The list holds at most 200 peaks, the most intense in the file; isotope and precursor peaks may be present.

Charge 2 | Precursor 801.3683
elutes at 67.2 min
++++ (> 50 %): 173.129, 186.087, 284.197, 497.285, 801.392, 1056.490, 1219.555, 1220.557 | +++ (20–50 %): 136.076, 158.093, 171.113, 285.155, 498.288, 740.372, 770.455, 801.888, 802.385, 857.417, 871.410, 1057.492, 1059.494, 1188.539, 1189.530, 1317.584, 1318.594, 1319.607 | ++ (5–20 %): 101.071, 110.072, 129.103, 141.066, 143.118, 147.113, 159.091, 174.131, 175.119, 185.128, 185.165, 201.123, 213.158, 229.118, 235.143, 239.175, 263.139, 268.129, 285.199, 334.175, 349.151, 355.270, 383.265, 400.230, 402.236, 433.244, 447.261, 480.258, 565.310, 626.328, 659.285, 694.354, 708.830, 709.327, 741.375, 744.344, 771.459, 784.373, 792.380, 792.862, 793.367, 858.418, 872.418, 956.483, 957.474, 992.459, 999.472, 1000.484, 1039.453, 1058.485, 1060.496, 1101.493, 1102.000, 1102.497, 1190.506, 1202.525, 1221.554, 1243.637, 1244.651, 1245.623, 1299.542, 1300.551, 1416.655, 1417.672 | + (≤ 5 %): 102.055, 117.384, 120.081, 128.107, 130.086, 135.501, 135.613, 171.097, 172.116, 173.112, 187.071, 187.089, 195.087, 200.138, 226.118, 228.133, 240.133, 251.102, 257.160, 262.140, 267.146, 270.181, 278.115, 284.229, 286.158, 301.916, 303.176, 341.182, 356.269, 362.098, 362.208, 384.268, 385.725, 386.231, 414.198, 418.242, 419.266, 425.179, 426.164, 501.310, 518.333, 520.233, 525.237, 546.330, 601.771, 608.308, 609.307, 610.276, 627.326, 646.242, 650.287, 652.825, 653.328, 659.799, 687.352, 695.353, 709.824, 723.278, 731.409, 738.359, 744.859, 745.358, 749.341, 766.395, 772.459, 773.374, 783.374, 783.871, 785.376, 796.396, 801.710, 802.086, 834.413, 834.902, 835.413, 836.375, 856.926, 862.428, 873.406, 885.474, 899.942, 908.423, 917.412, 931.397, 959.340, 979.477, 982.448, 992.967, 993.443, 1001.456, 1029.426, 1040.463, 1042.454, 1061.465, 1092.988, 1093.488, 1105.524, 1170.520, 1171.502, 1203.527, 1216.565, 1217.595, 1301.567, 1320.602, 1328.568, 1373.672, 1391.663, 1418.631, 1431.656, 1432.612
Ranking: {"NAVEECVYEFRDK": "near certain, 99%"}
Theoretical neutral mass: 1600.7192 Da | Mass error: +1.8 ppm | Matched intensity: 27% | Bond coverage: 12 of 12 | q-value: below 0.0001 | Protein's organism: Mus musculus | Measured neutral mass: 1600.722 Da | Order not shown by the fragments: none
Peak identities: b(2) (186.087); y(10) (1317.584); y(10) M+1 (1318.594); b(3) (285.155); a(2) (158.093); y(6) (857.417); y(9) (1188.539); immonium Y (136.076); y(8) (1059.494); y(10) M+2 (1319.607); y(8) M+1 (1060.496); y(11) (1416.655); y(4) (565.310); y(5) (694.354); y(7) (956.483); y(1) (147.113); y(11)²⁺ (708.830); y(1)-H2O (129.103); y(3)-H2O (400.230); y(6) M+1 (858.418); y(11)²⁺ M+1 (709.327); precursor-NH3²⁺ M+1 (793.367); b(3)-NH3 (268.129); precursor-NH3²⁺ (792.862); y(10)²⁺ (659.285); y(12)²⁺ (744.344); immonium F (120.081); y(10) M+3 (1320.602); y(1)-NH3 (130.086); a(3) (257.160); y(5) M+1 (695.353); y(10)-H2O²⁺ (650.287); b(4) (414.198); immonium E (102.055); b(3) M+1 (286.158); y(9)-NH3 (1171.502); b(5)-H2O (525.237); b(3)-H2O (267.146); b(6) (646.242); y(9)-H2O (1170.520); y(3) (418.242); b(2) M+1 (187.089); y(8)-NH3 (1042.454); y(11)²⁺ M+2 (709.824); y(2) (262.140)
Probably mixed in: VALVYGQMNEPPGAR/2 at m/z 801.41, with b(2) (171.113); y(1) (175.119); b(3) (284.197); y(3) (303.176); b(4) (383.265); y(5) (497.285); b(5) (546.330); y(6) (626.328); b(7) (731.409); y(7) (740.372); y(8) (871.410); y(9) (999.472); y(10) (1056.490); y(11) (1219.555)

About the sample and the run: Sampled organism(s): Mus musculus. Label-free total protein approach proteomics comparing young (1 month) and aged (22 month) mouse brains. Hippocampus, frontal cortex and cerebellum from five animals per age group were analysed to assess age-related changes in energy metabolism and neurotransmission proteins. The sample: strain: C57BL/10J; extract: SDS lysate, MED FASP LysC and trypsin digest. Digestion protease: trypsin. The mass spectrometer used was Q Exactive HF, with HCD as the fragmentation method.